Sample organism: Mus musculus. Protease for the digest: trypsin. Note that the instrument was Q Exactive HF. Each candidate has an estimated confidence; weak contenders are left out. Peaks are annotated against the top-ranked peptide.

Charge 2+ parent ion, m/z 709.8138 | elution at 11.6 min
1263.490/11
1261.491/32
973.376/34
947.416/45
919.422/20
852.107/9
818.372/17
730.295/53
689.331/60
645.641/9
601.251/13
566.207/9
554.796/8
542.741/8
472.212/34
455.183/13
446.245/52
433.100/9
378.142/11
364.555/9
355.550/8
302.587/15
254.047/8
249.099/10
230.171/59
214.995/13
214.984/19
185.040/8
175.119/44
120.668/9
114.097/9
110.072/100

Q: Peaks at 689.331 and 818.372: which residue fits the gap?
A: Subtraction gives 129.041, which matches the residue mass of glutamate (E) (129.043).

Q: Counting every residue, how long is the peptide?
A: It contains 9 residues.

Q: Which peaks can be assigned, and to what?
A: y1 at 175.119 | y3 at 472.212 | y4 at 601.251 | y5 at 730.295 | y7 at 973.376 | b2 at 446.245 | b4 at 689.331 | b5 at 818.372 | b6 at 947.416 | b7^2 at 542.741 | y3-NH3 at 455.183 | a6 at 919.422 | H immonium at 110.072 | tag ion at 230.171

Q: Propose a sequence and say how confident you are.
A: [TMT6plex]-TDQDEEHC[Carbamidomethyl]R
ID confidence: almost certain, 99%

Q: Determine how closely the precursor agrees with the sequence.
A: We calculate m/z 709.8120, so the error is +2.5 ppm.

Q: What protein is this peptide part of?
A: Proteasomal ubiquitin receptor ADRM1 (Adrm1, Q9JKV1), residues 114 to 122; the same sequence is also encoded elsewhere (other genes: 1).

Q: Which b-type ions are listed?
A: b2, b4, b5, b6 and b7.

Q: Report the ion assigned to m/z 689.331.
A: Ion: b4. m/z: 689.331. Corresponds to the first 4 residues (TDQD), charge 1+.